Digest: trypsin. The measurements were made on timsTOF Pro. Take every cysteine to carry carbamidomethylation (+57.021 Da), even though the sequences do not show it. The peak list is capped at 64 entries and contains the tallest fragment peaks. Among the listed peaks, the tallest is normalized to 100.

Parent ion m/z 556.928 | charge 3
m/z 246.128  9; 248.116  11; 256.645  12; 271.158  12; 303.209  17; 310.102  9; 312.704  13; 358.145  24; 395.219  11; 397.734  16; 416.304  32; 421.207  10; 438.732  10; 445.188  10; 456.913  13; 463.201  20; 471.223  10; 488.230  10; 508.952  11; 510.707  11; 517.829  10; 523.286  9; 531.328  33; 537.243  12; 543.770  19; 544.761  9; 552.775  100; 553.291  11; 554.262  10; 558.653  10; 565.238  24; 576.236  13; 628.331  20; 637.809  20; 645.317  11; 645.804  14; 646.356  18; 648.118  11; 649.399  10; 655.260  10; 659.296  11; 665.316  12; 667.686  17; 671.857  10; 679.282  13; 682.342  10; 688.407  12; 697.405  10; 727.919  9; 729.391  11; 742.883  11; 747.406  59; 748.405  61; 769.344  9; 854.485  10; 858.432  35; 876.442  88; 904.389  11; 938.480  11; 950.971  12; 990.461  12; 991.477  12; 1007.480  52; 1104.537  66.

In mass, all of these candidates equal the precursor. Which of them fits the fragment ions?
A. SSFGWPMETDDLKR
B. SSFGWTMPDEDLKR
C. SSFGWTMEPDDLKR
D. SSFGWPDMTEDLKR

Selected: A, SSFGWPMETDDLKR.

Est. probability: 0.99
Identified fragments:
mz,ion
303.209,y2
358.145,internal PME
416.304,y3
438.732,y7++
488.230,internal FGWP
531.328,y4
537.243,a5
543.770,y9-H2O++
552.775,y9++
565.238,b5
628.331,y5-H2O
645.804,y10++
646.356,y5
665.316,y11-H2O++
729.391,y6-H2O
747.406,y6
858.432,y7-H2O
876.442,y7
990.461,y8-NH3
1007.480,y8
1104.537,y9